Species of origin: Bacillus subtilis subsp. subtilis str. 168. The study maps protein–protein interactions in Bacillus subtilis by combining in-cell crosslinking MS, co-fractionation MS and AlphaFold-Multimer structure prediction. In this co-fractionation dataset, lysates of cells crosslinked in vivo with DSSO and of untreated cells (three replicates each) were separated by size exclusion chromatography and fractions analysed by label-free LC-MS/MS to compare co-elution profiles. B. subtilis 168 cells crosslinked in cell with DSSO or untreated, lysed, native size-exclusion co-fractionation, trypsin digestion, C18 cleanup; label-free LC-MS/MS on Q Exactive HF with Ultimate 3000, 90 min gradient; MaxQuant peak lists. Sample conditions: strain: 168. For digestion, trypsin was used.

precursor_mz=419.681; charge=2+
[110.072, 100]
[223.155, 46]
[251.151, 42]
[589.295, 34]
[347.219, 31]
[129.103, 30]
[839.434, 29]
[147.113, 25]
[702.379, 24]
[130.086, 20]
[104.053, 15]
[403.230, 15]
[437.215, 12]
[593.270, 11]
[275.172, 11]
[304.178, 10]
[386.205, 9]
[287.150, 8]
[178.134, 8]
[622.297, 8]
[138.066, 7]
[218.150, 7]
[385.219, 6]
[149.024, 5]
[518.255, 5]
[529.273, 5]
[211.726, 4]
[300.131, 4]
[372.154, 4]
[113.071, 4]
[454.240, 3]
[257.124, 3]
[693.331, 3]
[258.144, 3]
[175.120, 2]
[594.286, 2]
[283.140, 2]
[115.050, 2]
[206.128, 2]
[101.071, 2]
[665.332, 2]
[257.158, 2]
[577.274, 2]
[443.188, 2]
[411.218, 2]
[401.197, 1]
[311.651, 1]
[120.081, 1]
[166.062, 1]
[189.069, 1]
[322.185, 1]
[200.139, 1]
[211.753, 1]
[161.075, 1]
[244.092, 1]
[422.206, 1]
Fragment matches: y1 at 147.113, y2 at 275.172, y3 at 422.206, y5 at 593.270, b2 at 115.050, y1-H2O at 129.103, y1-NH3 at 130.086, y2-NH3 at 258.144, y5-CH4SO at 529.273, immonium Q at 101.071, immonium M at 104.053
Leading candidate: GGMGNM[Oxidation]QK
Certainty: 0.98
Modifications: oxidation on M6 | Elemental formula: C31H55N11O12S2 | Monoisotopic mass: 837.3473 Da | Cleavages seen: 5 of 7 | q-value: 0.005 | Source protein: Nucleoid-associated protein YaaK (yaaK, P24281) | Position in protein: 3-10 | Organism: Bacillus subtilis | Precursor neutral mass: 837.347 Da | Order taken from the database: G4-N5